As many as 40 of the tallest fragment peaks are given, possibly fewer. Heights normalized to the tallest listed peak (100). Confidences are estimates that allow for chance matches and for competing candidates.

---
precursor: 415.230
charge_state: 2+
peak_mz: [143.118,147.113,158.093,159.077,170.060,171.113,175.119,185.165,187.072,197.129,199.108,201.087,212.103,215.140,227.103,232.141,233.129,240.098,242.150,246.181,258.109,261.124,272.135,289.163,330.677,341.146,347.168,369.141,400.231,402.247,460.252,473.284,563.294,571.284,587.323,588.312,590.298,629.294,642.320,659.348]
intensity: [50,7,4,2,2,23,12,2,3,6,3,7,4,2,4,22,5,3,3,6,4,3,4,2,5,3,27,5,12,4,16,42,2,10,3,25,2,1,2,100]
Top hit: AVADALNR 99%
PTMs: none
Backbone bonds with an ion: 6 of 7
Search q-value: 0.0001
Species: Mus musculus
Order not fixed by the main ion series: A1-V2
Annotation: 175.119 [y1]; 289.163 [y2]; 402.247 [y3]; 473.284 [y4]; 588.312 [y5]; 659.348 [y6]; 171.113 [b2]; 242.150 [b3]; 158.093 [y1-NH3]; 272.135 [y2-NH3]; 571.284 [y5-NH3]; 642.320 [y6-NH3]; 143.118 [a2]; 159.077 [AD-CO internal]; 187.072 [AD internal]; 258.109 [ADA internal]

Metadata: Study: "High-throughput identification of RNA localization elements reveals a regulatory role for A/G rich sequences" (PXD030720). In terms of species, the sample is from Mus musculus. Conditions of this sample: material: RNA pull-down eluate from differentiated neuronal cell lysate; extract: desthiobiotinylated RNA affinity purification. Proteins were cut into peptides with trypsin. Mass spectrometer: Q Exactive HF. Processing: isotope clusters collapsed and converted to charge 1; other peaks left as measured.